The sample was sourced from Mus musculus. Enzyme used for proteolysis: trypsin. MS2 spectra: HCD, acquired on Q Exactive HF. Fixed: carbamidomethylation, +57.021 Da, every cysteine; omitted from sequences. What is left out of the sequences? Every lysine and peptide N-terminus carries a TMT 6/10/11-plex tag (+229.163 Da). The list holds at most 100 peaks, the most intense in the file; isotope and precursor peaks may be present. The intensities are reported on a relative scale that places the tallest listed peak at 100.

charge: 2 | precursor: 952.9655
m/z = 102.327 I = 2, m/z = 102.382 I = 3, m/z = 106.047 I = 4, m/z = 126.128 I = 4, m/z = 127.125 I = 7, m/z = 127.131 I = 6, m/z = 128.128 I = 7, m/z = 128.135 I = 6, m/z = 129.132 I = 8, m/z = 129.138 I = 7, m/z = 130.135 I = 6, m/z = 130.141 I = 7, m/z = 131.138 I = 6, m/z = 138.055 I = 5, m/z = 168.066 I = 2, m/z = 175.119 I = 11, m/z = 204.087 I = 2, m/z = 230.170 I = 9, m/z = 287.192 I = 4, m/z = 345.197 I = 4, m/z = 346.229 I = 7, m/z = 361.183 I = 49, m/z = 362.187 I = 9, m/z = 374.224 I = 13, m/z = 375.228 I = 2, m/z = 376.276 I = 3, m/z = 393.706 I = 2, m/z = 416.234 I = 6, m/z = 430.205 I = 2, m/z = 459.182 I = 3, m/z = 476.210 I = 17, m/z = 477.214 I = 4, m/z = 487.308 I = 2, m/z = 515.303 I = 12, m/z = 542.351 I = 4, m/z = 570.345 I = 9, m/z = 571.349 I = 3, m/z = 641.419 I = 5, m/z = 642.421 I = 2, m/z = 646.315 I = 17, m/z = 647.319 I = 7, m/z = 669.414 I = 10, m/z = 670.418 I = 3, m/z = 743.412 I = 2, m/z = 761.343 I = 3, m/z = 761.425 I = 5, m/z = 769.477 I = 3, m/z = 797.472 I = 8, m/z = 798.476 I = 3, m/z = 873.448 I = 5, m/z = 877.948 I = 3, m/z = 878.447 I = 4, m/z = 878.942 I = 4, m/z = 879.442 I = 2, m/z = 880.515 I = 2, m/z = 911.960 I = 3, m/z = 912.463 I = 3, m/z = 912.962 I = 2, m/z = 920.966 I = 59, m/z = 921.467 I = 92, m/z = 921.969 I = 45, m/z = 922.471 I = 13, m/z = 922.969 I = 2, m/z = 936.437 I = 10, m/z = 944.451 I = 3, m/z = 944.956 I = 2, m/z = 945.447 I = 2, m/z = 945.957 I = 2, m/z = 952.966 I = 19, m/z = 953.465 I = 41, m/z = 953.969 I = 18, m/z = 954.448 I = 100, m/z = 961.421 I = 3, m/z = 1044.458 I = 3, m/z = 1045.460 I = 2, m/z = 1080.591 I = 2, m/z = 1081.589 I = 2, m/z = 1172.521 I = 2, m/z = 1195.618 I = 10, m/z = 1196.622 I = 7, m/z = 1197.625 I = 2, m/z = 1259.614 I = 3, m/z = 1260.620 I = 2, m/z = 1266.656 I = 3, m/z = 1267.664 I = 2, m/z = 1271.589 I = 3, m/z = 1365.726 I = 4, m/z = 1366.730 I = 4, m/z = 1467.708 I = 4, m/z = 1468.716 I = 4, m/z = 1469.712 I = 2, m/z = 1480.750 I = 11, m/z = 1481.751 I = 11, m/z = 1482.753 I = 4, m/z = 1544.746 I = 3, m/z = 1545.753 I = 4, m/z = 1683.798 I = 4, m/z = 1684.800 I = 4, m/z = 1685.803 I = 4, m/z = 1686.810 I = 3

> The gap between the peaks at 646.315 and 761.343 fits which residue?
Subtraction gives 115.028, which matches the residue mass of aspartate (D) (115.027).

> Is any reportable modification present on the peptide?
Yes, record oxidation on M7.

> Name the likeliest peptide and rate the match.
  GSPVVQM[+15.9949]AEDAVDGER [99%]

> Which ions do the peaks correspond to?
126.128: tag reporter, 127.125: tag reporter, 127.131: tag reporter, 128.128: tag reporter, 128.135: tag reporter, 129.132: tag reporter, 129.138: tag reporter, 130.135: tag reporter, 130.141: tag reporter, 131.138: tag reporter, 175.119: y1, 230.170: tag ion, 287.192: b1, 346.229: a2, 361.183: y3, 362.187: y3+i, 374.224: b2, 375.228: b2+i, 459.182: y4-17, 476.210: y4, 477.214: y4+i, 542.351: a4, 570.345: b4, 571.349: b4+i, 641.419: a5, 642.421: a5+i, 646.315: y6, 647.319: y6+i, 669.414: b5, 670.418: b5+i, 761.343: y7, 769.477: a6, 797.472: b6, 798.476: b6+i, 880.515: b7-64, 920.966: prec-64(2+), 921.467: prec-64(2+)+i, 921.969: prec-64(2+)+2i, 922.471: prec-64(2+)+3i, 944.451: prec-17(2+), 944.956: prec-17(2+)+i, 952.966: prec(2+), 953.465: prec(2+)+i, 953.969: prec(2+)+2i, 961.421: y9, 1044.458: y10-64, 1045.460: y10-64+i, 1080.591: b9-64, 1081.589: b9-64+i, 1172.521: y11-64, 1195.618: b10-64, 1196.622: b10-64+i, 1197.625: b10-64+2i, 1259.614: b10, 1260.620: b10+i, 1266.656: b11-64, 1267.664: b11-64+i, 1271.589: y12-64, 1365.726: b12-64, 1366.730: b12-64+i, 1467.708: y14-64, 1468.716: y14-64+i, 1469.712: y14-64+2i, 1480.750: b13-64, 1481.751: b13-64+i, 1482.753: b13-64+2i, 1544.746: b13, 1545.753: b13+i

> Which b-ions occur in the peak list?
b1, b2, b4, b5, b6, b10 and b13.